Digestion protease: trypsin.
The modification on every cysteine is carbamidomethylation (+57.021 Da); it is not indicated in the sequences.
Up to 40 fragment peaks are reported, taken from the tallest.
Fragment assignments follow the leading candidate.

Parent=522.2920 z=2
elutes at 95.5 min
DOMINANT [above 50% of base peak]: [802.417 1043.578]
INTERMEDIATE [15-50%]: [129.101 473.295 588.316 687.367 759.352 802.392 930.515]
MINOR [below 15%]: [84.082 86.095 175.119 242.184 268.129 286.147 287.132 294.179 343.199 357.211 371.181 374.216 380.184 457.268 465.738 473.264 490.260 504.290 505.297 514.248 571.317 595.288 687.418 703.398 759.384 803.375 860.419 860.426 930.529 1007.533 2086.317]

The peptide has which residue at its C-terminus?
Arginine, R.

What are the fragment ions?
ion	m/z
y1 +R	175.119
y3 +AQ	374.216
y5 +DV	588.316
y6 +V	687.367
y7 +D	802.417
y8 +K	930.515
b2 +IK	242.184
b3 +D	357.211
b5 +VD	571.317
y2-NH3	286.147
internal KDV	343.199
imm K-NH3	84.082
imm L/I	86.095

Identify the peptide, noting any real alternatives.
IKDVDVAQR (99%)

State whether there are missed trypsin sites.
Yes, 1: after K2.

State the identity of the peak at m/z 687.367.
Identity of m/z 687.367: y6 - the last 6 residues (VDVAQR), charge 1+.